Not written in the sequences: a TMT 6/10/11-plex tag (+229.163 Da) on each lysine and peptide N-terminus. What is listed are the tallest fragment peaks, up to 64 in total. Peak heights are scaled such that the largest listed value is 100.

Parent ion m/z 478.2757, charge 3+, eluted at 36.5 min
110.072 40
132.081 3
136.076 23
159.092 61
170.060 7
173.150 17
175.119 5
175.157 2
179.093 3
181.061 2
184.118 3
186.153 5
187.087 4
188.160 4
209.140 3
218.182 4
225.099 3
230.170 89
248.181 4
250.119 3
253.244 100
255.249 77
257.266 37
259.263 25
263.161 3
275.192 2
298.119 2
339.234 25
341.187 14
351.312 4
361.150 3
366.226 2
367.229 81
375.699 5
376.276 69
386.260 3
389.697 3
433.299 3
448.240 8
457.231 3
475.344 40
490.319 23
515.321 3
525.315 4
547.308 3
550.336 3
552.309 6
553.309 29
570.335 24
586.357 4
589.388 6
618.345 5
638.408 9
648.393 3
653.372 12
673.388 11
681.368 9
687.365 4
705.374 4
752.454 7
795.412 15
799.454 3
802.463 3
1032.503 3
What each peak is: 376.276 = y1 +K, 475.344 = y2 +V, 638.408 = y3 +Y, 752.454 = y4 +N, 367.229 = b1 +H, 184.118 = b1 2+, 553.309 = b2 +W, 681.368 = b3 +Q, 341.187 = b3 2+, 795.412 = b4 +N, 389.697 = b4-NH3 2+, 339.234 = a1, 525.315 = a2, 653.372 = a3, 110.072 = imm(H), 136.076 = imm(Y), 159.092 = imm(W), 230.170 = tag ion
Peptide matches:
1. HWQNYVK [high, 99%]
Elemental formula: C62[13C]8H103N15[15N]2O15
Explained intensity: 54%
Backbone bonds with an ion: 6 of 6
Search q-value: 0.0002
Neutral mass: 1431.805 Da
Order not shown by the fragments: none

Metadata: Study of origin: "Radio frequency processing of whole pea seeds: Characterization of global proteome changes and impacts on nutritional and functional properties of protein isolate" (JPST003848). The sample was obtained from Lathyrus oleraceus subsp. oleraceus. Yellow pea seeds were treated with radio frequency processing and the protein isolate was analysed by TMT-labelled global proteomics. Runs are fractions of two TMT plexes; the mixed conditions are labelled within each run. Experimental condition: material: seed protein isolate. The proteins had been digested by trypsin. Instrument used: Q Exactive.